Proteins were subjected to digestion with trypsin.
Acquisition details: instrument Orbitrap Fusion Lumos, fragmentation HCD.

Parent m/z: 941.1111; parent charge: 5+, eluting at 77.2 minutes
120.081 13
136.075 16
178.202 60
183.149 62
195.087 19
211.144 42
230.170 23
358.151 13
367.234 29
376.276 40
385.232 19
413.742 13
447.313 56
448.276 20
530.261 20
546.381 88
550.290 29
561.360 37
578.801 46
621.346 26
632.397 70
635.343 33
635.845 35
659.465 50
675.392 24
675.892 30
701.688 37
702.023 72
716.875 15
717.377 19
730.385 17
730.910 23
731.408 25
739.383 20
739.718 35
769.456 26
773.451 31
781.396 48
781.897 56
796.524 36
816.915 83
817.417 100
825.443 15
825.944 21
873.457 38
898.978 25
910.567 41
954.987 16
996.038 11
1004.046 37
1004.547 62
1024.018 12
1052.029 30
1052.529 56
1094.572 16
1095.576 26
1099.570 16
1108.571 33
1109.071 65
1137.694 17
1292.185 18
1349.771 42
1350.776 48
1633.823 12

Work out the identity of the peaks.
b14++ M+1	817.417
y3	546.381
b14++	816.915
b18+++ M+1	702.023
b4	632.397
b19++ M+1	1109.071
internal IP-CO	183.149
y16++ M+1	1004.547
b18++ M+1	1052.529
b13++ M+1	781.897
y2	447.313
y4	659.465
b13++	781.396
y10 M+1	1350.776
b10++	578.801
y10	1349.771
internal IP	211.144
y6	910.567
y1	376.276
b15++	873.457
b18+++	701.688
y16++	1004.046
b3	561.360
y5	796.524
b11++ M+1	635.845
b19+++ M+1	739.718
b19++	1108.571
b11++	635.343
b18++	1052.029
y10++ M+1	675.892
b9++	550.290
internal PIVG	367.234
b5	769.456
y11-NH3++ M+1	731.408
y14++	898.978
y10++	675.392
cleaved tag	230.170
y11-NH3++	730.910
y13++ M+1	825.944
internal PLFGD	530.261
b19+++	739.383
b2	448.276
internal HG	195.087
b12++ M+1	717.377
b5++	385.232
y8	1137.694
Y immonium	136.075
b9	1099.570
b16++	954.987
y13++	825.443
b12++	716.875
internal YHG	358.151
b6++	413.742
F immonium	120.081

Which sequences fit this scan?
(tmt)-AFIAHGGTN(deam)GIYEAIYHGIPIVGIPLFGDQPDNINHIVAK(tmt) (prob. 95%)

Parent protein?
UDP-glucuronosyltransferase (Ugt2b1, Q8R084), residues 371 to 410.

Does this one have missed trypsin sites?
It has none.

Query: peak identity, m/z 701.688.
m/z 701.688 is assigned as b18+++, that is, the first 18 residues (AFIAHGGTNGIYEAIYHG), charge 3+.

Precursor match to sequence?
Theoretical m/z = 941.1105, thus error = +0.6 ppm.